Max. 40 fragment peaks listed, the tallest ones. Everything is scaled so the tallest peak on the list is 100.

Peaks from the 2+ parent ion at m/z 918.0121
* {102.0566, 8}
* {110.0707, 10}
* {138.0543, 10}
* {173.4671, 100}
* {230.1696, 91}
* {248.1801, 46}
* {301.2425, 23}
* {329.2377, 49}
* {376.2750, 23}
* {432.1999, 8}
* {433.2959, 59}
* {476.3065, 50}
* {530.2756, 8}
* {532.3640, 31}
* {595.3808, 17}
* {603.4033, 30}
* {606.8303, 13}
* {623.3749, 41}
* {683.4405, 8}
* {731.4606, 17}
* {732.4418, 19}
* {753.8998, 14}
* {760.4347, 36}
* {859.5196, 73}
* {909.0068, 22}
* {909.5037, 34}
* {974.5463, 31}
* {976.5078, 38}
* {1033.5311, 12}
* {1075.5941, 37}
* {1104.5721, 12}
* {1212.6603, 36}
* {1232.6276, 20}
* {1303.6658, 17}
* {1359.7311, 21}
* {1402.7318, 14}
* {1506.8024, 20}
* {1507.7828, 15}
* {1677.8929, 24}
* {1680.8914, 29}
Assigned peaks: 376.2750: y1 | 433.2959: y2 | 532.3640: y3 | 603.4033: y4 | 731.4606: y5 | 859.5196: y7 | 974.5463: y8 | 1075.5941: y9 | 1212.6603: y10 | 606.8303: y10(2+) | 1359.7311: y11 | 1506.8024: y12 | 753.8998: y12(2+) | 329.2377: b1 | 476.3065: b2 | 623.3749: b3 | 760.4347: b4 | 976.5078: b6 | 1033.5311: b7 | 1104.5721: b8 | 1232.6276: b9 | 1303.6658: b10 | 1402.7318: b11 | 301.2425: a1 | 595.3808: a3 | 732.4418: a4 | 909.0068: precursor-H2O(2+) | 909.5037: precursor-NH3(2+) | 432.1999: int. FFH | 110.0707: immonium H | 230.1696: whole tag
Best candidate: [TMT6plex]-VFFHTDGAQAVGK[TMT6plex] 0.99
Modifications: a TMT 6/10/11-plex tag on the N-terminus and a TMT 6/10/11-plex tag on K13 | Chemical formula: C79[13C]8H133N19[15N]2O22 | Theoretical neutral mass: 1834.0143 Da | Precursor mass error: -2.5 ppm | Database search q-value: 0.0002

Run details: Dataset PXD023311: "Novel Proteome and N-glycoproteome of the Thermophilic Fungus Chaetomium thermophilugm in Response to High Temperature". Organism: Thermochaetoides thermophila. Experimental condition: strain: CGMCC 3.17990; material: mycelium; medium: CCM medium; time: 3 days growth; temperature: 30, 50 and 55 °C mixed in one TMT set; fraction: 15. The protein sample was treated with trypsin for digestion. The fragmentation method was HCD, and the measurements were made on Q Exactive Plus.